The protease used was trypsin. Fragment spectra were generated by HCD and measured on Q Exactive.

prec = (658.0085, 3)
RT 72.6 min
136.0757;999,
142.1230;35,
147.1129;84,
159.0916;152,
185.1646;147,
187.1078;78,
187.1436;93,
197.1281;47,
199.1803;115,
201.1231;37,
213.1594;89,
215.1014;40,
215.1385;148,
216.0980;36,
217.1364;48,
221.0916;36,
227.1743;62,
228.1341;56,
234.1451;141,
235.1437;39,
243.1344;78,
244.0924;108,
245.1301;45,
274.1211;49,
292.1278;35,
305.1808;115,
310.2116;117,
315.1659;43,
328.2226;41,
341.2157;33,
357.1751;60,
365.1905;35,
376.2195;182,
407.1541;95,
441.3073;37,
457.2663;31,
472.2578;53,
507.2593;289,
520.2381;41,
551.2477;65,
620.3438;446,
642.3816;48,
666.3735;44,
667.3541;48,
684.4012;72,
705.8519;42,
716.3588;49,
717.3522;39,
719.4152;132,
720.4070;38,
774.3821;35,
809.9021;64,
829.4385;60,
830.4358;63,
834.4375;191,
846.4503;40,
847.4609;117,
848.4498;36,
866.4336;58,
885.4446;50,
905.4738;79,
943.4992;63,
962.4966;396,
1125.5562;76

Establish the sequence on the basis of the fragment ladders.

The precursor appears at m/z 658.0085 with charge 3+; its neutral mass is 1971.004 Da.

y series | from C-terminus | start H2O + H+ (19.018):
y1 147.1129: +128.0951 = K
y2 234.1451: +87.0322 = S
y3 305.1808: +71.0357 = A
y4 376.2195: +71.0387 = A
y5 507.2593: +131.0398 = M
y6 620.3438: +113.0845 = L/I
y7 719.4152: +99.0714 = V
y8 834.4375: +115.0223 = D
y9 905.4738: +71.0363 = A
y10 962.4966: +57.0228 = G
y11 1125.5562: +163.0596 = Y
How far from the last y ion to MH+? 846.45 = an unassigned stretch

Series: b; read from: N-terminus; start: a proton (1.007):
b2 215.1385: +214.1312 = maybe L/I + T; order not shown
b3 328.2226: +113.0841 = L/I
b4 441.3073: +113.0847 = L/I
b? 847.4609: +406.1536 = an unassigned stretch

Sequence with mass gaps: <214.1312>LL<406.1536>YGADVLMAASK. Any L could be I.

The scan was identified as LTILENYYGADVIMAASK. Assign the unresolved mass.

214.1312 Da is LT, whose residues add up to 214.132.
406.1536 Da is ENY, whose residues add up to 406.149.
The peptide's calculated mass is 1971.002 Da.

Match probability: 0.99
Ion assignments:
- 136.0757: Y immonium
- 147.1129: y1
- 185.1646: int VI-CO
- 187.1078: int DV-CO
- 187.1436: a2
- 197.1281: b2-H2O
- 199.1803: int IL-CO
- 213.1594: int VI
- 215.1014: int DV
- 215.1385: b2
- 216.0980: int EN-CO
- 221.0916: int YG
- 227.1743: int IL
- 234.1451: y2
- 243.1344: int LE
- 244.0924: int EN
- 245.1301: y5-H2O^2
- 274.1211: int MAA
- 292.1278: int YGA
- 305.1808: y3
- 310.2116: b3-H2O
- 328.2226: b3
- 357.1751: int LEN
- 376.2195: y4
- 407.1541: int ENY
- 441.3073: b4
- 457.2663: int TILE
- 507.2593: y5
- 520.2381: int LENY
- 620.3438: y6
- 719.4152: y7
- 829.4385: b7-H2O
- 830.4358: b7-NH3
- 834.4375: y8
- 847.4609: b7
- 905.4738: y9
- 962.4966: y10
- 1125.5562: y11